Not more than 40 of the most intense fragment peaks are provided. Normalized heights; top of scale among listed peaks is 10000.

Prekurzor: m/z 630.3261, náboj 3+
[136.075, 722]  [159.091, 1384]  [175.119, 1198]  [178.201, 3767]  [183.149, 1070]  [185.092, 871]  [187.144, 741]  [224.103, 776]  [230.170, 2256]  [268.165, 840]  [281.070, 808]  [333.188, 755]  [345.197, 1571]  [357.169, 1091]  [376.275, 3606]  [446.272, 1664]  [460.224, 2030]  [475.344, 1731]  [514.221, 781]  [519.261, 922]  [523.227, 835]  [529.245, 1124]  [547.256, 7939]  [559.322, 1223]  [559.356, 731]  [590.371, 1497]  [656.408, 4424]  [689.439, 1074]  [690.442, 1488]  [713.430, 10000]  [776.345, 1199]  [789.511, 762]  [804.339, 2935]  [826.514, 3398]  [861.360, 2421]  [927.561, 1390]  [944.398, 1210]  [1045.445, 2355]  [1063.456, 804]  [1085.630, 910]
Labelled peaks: y1 +R 175.119, y3 +AS 333.188, y4 +L 446.272, y5 +I 559.356, y6 +P 656.408, y7 +G 713.430, y8 +I 826.514, y9 +T 927.561, y11 +GT 1085.630, b1 +(+229.16)-N(+0.98) 345.197, b2 +D 460.224, b3 +S 547.256, b5 +PC(+57.02) 804.339, b6 +G 861.360, b8 +TT 1063.456, b3-H2O 529.245, b7-H2O 944.398, b8-H2O 1045.445, a3 519.261, a5 776.345, internal-SP 185.092, internal-IGP 268.165, cleaved tag 230.170
Plausible peptides: {"(+229.16)-N(+0.98)DSPC(+57.02)GTTIGPILASR": "confident, 99%"}
Modifications: a TMT 6/10/11-plex tag on the N-terminus, deamidation on N1 and carbamidomethylation on C5
Precursor error: +0.1 ppm
Intensity explained: 69%
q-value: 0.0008

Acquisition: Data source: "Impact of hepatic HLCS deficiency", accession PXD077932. This sample is of Mus musculus origin. Recorded for this sample: run type: fraction series; material: liver; genotype: Hlcs floxed; time: 24 h fasted; tmt mix: eGFP-injected control and iCre-injected Hlcs liver knockout; fraction: 18. The proteins underwent trypsin digestion. Setup: Orbitrap Fusion Lumos, HCD.